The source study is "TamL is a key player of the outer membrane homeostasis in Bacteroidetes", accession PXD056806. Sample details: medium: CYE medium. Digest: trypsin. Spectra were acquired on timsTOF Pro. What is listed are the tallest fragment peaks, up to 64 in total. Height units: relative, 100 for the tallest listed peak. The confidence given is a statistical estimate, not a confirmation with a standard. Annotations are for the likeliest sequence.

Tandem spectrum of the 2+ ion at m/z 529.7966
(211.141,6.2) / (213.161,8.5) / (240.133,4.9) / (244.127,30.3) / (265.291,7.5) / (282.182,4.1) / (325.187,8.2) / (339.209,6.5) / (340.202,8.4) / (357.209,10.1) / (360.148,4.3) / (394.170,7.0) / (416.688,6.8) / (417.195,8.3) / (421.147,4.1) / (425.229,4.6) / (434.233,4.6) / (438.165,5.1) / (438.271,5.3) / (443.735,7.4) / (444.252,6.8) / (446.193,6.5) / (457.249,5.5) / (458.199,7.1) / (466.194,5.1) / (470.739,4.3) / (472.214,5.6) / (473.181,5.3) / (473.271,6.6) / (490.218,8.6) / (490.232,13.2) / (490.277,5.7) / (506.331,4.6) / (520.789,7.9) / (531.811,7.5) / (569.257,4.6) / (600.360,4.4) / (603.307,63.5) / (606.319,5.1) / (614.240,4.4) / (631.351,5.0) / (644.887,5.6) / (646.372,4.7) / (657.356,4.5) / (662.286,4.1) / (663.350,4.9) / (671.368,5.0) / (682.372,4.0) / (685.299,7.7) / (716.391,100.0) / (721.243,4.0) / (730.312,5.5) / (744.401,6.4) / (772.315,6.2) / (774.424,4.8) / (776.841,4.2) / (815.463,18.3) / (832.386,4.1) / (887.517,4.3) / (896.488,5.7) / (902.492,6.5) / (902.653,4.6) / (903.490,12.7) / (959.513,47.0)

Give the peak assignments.
603.307 (y5) | 716.391 (y6 +I) | 815.463 (y7 +V) | 902.492 (y8 +S) | 959.513 (y9 +G) | 244.127 (b3 +VGS) | 472.214 (y4-H2O) | 325.187 (b4-H2O) | 438.271 (b5-H2O) | 520.789 (p-H2O^2) | 213.161 (int. VI)

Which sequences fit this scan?
VGSVILNDNK
Est. probability: 0.99
Runners-up: -